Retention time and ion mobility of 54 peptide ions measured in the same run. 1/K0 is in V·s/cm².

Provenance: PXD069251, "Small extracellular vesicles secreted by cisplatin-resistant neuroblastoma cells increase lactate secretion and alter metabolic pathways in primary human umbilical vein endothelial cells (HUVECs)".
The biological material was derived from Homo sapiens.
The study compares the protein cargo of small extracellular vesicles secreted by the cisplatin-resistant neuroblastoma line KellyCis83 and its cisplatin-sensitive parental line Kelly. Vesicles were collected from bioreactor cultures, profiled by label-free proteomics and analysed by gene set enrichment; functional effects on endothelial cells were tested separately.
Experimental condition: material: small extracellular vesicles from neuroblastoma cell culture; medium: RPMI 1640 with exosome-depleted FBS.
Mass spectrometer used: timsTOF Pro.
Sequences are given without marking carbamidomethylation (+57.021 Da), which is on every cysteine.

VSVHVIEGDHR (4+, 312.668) RT 12.0 min; 1/K0 = 0.687
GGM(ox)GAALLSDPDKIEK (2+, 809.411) RT 22.8 min; 1/K0 = 1.148
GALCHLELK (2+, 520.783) RT 19.4 min; 1/K0 = 0.856
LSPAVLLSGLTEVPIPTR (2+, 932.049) RT 57.3 min; 1/K0 = 1.123
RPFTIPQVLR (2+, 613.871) RT 32.0 min; 1/K0 = 0.908
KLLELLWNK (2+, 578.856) RT 36.4 min; 1/K0 = 0.896
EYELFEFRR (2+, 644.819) RT 32.7 min; 1/K0 = 0.947
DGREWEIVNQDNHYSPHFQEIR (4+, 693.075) RT 30.6 min; 1/K0 = 0.919
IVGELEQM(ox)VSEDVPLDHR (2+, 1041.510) RT 35.7 min; 1/K0 = 1.191
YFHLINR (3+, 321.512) RT 20.5 min; 1/K0 = 0.701
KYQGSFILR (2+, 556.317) RT 20.2 min; 1/K0 = 0.894
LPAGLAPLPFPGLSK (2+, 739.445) RT 49.8 min; 1/K0 = 1.025
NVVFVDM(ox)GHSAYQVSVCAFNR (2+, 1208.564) RT 35.9 min; 1/K0 = 1.264
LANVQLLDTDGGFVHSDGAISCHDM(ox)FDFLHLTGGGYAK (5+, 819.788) RT 47.1 min; 1/K0 = 1.022
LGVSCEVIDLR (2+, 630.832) RT 34.7 min; 1/K0 = 0.928
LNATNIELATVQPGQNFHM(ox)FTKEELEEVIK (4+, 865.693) RT 44.8 min; 1/K0 = 1.048
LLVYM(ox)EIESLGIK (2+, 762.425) RT 49.5 min; 1/K0 = 1.054
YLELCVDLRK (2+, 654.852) RT 30.8 min; 1/K0 = 0.959
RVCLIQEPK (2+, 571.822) RT 16.1 min; 1/K0 = 0.920
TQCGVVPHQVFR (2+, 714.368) RT 19.2 min; 1/K0 = 1.016
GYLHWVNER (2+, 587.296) RT 22.7 min; 1/K0 = 0.914
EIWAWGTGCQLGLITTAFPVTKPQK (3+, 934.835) RT 53.1 min; 1/K0 = 1.155
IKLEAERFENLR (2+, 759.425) RT 24.1 min; 1/K0 = 1.063
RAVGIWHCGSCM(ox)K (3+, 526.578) RT 11.5 min; 1/K0 = 0.816
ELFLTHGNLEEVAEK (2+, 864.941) RT 32.0 min; 1/K0 = 1.103
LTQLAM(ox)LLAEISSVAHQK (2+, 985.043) RT 56.0 min; 1/K0 = 1.294
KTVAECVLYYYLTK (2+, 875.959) RT 42.7 min; 1/K0 = 1.102
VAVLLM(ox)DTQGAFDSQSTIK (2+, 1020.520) RT 38.0 min; 1/K0 = 1.175
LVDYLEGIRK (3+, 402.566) RT 27.4 min; 1/K0 = 0.745
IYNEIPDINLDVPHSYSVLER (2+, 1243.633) RT 44.8 min; 1/K0 = 1.283
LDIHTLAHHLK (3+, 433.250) RT 20.2 min; 1/K0 = 0.746
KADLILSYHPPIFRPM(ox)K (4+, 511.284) RT 30.8 min; 1/K0 = 0.830
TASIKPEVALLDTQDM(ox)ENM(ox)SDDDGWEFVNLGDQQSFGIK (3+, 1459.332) RT 50.9 min; 1/K0 = 1.139
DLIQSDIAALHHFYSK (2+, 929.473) RT 42.8 min; 1/K0 = 1.172
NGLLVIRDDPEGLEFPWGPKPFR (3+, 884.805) RT 48.4 min; 1/K0 = 1.083
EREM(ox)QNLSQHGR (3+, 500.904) RT 8.7 min; 1/K0 = 0.754
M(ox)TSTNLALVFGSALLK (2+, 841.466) RT 53.6 min; 1/K0 = 1.101
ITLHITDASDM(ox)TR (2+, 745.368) RT 21.8 min; 1/K0 = 1.008
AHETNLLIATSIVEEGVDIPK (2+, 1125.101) RT 46.8 min; 1/K0 = 1.296
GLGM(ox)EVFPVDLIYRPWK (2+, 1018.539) RT 51.6 min; 1/K0 = 1.190
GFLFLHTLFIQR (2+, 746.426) RT 48.7 min; 1/K0 = 1.047
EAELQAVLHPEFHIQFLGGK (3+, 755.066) RT 45.2 min; 1/K0 = 0.955
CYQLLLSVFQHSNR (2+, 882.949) RT 42.5 min; 1/K0 = 1.145
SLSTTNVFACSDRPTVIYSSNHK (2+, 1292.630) RT 28.5 min; 1/K0 = 1.273
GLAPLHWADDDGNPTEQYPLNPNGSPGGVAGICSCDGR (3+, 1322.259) RT 42.1 min; 1/K0 = 1.099
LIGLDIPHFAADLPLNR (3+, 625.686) RT 50.6 min; 1/K0 = 0.851
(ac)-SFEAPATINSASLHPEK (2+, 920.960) RT 30.5 min; 1/K0 = 1.170
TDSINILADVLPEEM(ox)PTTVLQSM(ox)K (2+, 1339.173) RT 53.0 min; 1/K0 = 1.336
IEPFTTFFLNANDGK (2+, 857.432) RT 50.3 min; 1/K0 = 1.082
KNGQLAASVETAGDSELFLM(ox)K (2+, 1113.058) RT 33.6 min; 1/K0 = 1.211
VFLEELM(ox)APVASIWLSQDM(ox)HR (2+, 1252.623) RT 52.7 min; 1/K0 = 1.353
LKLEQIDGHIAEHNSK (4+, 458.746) RT 17.7 min; 1/K0 = 0.746
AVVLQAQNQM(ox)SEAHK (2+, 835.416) RT 11.4 min; 1/K0 = 1.088
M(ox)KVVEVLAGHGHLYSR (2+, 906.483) RT 18.4 min; 1/K0 = 1.162